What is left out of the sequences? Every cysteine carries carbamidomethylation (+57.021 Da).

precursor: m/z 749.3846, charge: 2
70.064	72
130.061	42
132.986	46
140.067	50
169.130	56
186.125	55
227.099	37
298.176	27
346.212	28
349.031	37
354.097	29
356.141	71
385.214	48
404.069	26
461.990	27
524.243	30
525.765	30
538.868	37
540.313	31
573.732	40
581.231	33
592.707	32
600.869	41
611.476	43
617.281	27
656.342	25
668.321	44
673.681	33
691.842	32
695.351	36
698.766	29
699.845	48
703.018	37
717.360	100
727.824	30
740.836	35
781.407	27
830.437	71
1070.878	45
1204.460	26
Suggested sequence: VPEENVLPGVEGMK
How sure: 60%
Measured neutral mass: 1496.755 Da
Assignments: y7 = 717.36; imm(P) = 70.06; y8 = 830.44; internal-PEE = 356.14; a2 = 169.13; y13^2+ = 699.85; b6 = 668.32; a3 = 298.18; b7 = 781.41

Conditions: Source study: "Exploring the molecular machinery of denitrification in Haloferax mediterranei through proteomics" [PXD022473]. The material is from Haloferax mediterranei ATCC 33500. Recorded for this sample: strain: R-4 (ATCC 33500); material: membrane fraction (detergent micelles); genotype: wild type; treatment: anaerobic with 50 mM nitrate (denitrifying); time: 6 days anaerobic incubation; medium: 20% salt water with 0.5% yeast extract; extract: Triton X-100 solubilised membrane proteins; method: reversed-phase peptide LC, positive ESI QTOF, Auto MS/MS. Proteins were proteolysed with trypsin. MS/MS fragmentation: CID.